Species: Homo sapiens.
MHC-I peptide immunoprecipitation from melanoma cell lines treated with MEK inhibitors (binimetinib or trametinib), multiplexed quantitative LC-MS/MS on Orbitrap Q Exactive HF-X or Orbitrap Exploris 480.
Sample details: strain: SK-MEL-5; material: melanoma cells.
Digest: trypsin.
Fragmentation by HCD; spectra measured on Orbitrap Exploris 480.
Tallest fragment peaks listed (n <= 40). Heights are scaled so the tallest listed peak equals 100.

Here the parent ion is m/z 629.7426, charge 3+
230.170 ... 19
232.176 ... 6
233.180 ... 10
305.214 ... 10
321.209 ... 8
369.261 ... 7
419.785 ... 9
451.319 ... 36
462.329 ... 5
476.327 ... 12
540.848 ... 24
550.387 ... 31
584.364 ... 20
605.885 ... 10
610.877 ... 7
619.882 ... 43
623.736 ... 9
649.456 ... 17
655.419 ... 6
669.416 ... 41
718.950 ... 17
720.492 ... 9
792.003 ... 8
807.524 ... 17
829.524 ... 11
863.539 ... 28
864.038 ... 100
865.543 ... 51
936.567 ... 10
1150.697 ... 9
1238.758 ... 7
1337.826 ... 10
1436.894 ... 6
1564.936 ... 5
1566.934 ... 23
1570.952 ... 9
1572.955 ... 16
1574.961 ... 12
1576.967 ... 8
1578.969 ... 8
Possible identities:
* [TMTpro]-K[TMTpro]TLESAVVK[TMTpro] | 99%
Monoisotopic mass: 1886.2022 Da
Error: +2.0 ppm
Explained intensity: 50%
Bond coverage: 8 of 8
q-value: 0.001
Protein: Protein prune homolog 2 (PRUNE2, Q8WUY3)
Location: 118-126
Species: Homo sapiens
Measured neutral mass: 1886.206 Da
Termini: one end was not made by the enzyme
Order taken from the database: none
Peaks accounted for: 305.21: cleaved tag, 369.26: b1++, 419.79: b2++, 451.32: y1, 476.33: b3++, 540.85: b4++, 550.39: y2, 584.36: b5++, 610.88: b6-H2O++, 619.88: b6++, 623.74: parent-H2O+++, 649.46: y3, 669.42: b7++, 718.95: b8++, 720.49: y4, 807.52: y5, 936.57: y6, 1150.70: y8, 1238.76: b6, 1337.83: b7, 1436.89: b8